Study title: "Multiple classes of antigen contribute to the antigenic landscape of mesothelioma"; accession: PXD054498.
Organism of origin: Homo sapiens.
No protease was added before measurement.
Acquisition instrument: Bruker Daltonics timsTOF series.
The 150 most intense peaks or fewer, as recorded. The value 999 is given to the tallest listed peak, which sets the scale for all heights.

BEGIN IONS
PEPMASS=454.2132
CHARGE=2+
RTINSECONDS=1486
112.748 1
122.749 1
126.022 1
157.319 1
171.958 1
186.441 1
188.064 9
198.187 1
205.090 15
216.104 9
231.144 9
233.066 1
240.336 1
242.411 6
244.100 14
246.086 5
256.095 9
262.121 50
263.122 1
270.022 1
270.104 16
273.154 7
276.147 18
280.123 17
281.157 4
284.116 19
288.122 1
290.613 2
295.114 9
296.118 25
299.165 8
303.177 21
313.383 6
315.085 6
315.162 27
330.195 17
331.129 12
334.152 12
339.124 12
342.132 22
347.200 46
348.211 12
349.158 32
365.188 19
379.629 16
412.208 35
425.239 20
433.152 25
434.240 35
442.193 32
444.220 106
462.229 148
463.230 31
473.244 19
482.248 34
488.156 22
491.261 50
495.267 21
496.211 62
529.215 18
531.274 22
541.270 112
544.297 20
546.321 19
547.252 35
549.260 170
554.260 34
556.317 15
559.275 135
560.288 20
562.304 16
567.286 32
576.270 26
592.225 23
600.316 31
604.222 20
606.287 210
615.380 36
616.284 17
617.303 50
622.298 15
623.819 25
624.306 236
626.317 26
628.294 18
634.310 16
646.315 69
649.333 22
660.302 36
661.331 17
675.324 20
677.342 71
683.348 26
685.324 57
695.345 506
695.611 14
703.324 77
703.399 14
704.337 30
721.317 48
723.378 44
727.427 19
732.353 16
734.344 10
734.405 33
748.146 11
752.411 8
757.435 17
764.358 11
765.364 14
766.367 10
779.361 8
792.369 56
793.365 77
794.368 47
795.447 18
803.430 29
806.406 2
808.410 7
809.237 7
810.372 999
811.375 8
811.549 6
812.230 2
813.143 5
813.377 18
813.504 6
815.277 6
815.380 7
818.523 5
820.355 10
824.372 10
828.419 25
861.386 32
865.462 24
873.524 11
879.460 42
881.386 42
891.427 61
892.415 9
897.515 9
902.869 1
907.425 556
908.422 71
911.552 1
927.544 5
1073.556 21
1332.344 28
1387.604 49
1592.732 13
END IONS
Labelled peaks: y1 = 205.090; y2 = 262.121; y3 = 349.158; y4 = 496.211; y5 = 624.306; y6 = 695.345; y7 = 810.372; b3 = 284.116; b4 = 412.208; b5 = 559.275; b6 = 646.315; b7 = 703.324; y2-H2O = 244.100; y3-H2O = 331.129; y5-H2O = 606.287; y6-H2O = 677.342; y7-H2O = 792.369; y7-NH3 = 793.365; b5-H2O = 541.270; b6-H2O = 628.294; b6-NH3 2+ = 315.162; b7-H2O = 685.324; prec = 907.425; int AKF = 347.200; int AKFS = 434.240; int DAKF = 462.229; y2 13C = 263.122; int DAKF 13C = 463.230; b5 13C = 560.288; b7 13C = 704.337; y7-NH3 13C = 794.368; y7 13C = 811.375; prec 13C = 908.422
Plausible peptides:
1. PDAKFSGW, 99%
Elemental formula: C43H58N10O12
Explained intensity: 64%
Cleavages seen: 7 of 7
Species: Homo sapiens